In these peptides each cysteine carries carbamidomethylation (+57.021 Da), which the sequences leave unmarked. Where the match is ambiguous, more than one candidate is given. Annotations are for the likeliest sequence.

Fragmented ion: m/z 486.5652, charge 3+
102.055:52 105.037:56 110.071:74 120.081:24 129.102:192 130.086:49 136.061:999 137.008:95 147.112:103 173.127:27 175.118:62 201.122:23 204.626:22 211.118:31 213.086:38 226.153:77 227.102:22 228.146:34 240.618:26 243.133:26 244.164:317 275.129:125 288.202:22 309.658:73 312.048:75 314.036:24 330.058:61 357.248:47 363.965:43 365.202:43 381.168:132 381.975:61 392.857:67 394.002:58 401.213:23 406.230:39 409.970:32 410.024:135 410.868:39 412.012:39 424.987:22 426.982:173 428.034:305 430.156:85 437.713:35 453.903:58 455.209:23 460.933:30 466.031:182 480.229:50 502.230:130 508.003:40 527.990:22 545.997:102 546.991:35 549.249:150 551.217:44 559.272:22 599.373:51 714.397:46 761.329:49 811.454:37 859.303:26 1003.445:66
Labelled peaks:
102.055: immonium E
110.071: immonium H
129.102: y1-H2O
130.086: y1-NH3
147.112: y1
211.118: b2-NH3
226.153: y2-H2O
228.146: b2
240.618: b4 2+
244.164: y2
275.129: b5-H3PO4 2+
357.248: y3
365.202: b3
381.168: b7-H3PO4 2+
406.230: y7 2+
430.156: b7 2+
437.713: b8-H3PO4 2+
453.903: parent-H3PO4 3+
455.209: internal PDLE
480.229: b4
502.230: b9-H3PO4 2+
549.249: b5-H3PO4
551.217: b9 2+
599.373: y5
714.397: y6
761.329: b7-H3PO4
811.454: y7
859.303: b7
1003.445: b9-H3PO4
Peptide call: ARHDS(+79.97)PDLELPK
P(correct): 0.99
Modified residues: phosphorylation on S5; Chemical formula: C59H97N18O23P; Share of listed intensity explained: 42%; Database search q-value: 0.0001; Source protein: BUD13 homolog (Bud13, Q4QQU1)

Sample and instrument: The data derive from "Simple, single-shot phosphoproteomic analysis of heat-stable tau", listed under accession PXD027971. The study's record names Macaca mulatta and Rattus norvegicus. The proteins had been digested by trypsin. Mass spectrometer: Q Exactive.